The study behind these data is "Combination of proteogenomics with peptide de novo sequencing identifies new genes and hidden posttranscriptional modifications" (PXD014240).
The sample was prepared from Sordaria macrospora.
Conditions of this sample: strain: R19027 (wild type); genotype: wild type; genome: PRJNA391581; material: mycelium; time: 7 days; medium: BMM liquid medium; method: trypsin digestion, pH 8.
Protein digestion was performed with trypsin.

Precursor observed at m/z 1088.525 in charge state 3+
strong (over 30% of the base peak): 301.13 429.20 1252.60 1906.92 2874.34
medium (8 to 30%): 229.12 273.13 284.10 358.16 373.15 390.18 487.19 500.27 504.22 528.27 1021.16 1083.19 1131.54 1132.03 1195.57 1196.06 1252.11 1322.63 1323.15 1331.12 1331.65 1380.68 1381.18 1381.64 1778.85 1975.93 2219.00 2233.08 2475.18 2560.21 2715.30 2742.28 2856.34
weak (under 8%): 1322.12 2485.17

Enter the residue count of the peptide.
30 residues.

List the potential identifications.
- VEEAVKPEGAQNEGPSRQPEEQLGTVNWNA 0.99

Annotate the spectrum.
229.12 [b2] | 273.13 [internal NW-CO] | 301.13 [internal NW] | 358.16 [b3] | 373.15 [y3-NH3] | 390.18 [y3] | 429.20 [b4] | 487.19 [y4-NH3] | 500.27 [a5] | 504.22 [y4] | 528.27 [b5] | 1131.54 [y10] | 1195.57 [b22(2+)] | 1252.11 [b23(2+)] | 1252.60 [b12] | 1322.12 [b25-H2O(2+)] | 1322.63 [b25-NH3(2+)] | 1331.12 [b25(2+)] | 1380.68 [b26(2+)] | 1381.18 [b26(2+) M+1] | 1381.64 [b13] | 1778.85 [b17] | 1906.92 [b18] | 2485.17 [b23-H2O] | 2560.21 [b24] | 2742.28 [b26-H2O] | 2856.34 [b27-H2O] | 2874.34 [b27]

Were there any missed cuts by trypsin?
1 altogether: after R17.

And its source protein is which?
TauD/TfdA-like domain-containing protein (SMACR_05898, A0A8S9A128), residues 1168 to 1197.